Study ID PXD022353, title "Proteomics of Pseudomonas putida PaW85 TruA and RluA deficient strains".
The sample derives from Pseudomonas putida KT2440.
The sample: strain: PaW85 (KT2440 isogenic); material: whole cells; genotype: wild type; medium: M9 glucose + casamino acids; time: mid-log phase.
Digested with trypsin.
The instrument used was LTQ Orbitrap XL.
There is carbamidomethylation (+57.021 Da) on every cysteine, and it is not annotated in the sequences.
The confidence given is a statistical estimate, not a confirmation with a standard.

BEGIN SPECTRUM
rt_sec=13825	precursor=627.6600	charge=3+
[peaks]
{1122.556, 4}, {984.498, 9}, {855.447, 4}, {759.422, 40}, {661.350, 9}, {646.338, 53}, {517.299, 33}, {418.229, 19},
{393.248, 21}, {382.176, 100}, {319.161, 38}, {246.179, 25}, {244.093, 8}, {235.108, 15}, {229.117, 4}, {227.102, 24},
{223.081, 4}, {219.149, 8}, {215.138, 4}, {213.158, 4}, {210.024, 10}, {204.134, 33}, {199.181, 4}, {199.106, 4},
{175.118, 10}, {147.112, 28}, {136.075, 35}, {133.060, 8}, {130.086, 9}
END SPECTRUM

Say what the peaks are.
| m/z | ion |
|---|---|
| 147.112 | y1 |
| 204.134 | y2 |
| 319.161 | y3 |
| 418.229 | y4 |
| 517.299 | y5 |
| 646.338 | y6 |
| 759.422 | y7 |
| 661.350 | b6 |
| 130.086 | y1-NH3 |
| 984.498 | y9-H2O |
| 229.117 | int. ID |
| 244.093 | int. NE |
| 136.075 | Imm-Y |

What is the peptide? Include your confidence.
LGIDYVFANELEVVDGK
Match confidence: confident, 99%
Also possible: none found